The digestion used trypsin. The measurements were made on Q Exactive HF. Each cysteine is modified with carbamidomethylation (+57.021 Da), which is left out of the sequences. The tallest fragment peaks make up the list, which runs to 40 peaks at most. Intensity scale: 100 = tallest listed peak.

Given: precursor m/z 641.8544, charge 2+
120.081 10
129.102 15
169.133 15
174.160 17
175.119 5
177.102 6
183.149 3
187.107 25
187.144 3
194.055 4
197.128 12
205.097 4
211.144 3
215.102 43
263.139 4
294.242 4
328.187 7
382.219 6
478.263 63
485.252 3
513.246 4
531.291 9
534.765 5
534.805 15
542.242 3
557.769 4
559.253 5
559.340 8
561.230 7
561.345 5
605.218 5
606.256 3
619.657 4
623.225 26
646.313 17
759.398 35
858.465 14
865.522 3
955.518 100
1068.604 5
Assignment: DVLPVLDNLER
Confidence: very high
Modifications: none
Precursor mass error: +1.1 ppm
Cleavages seen: 7 of 10
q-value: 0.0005
Precursor neutral mass: 1281.694 Da
Residues whose order the peaks leave open: D1-V2, N8-E10
Labelled peaks: 955.518 y8 | 478.263 y8^2 | 215.102 b2 | 759.398 y6 | 187.107 a2 | 646.313 y5 | 169.133 int. PV-28 | 534.805 y9^2 | 858.465 y7 | 197.128 int. PV | 531.291 y4 | 328.187 b3 | 1068.604 y9 | 175.119 y1 | 211.144 int. LP | 183.149 int. LP-28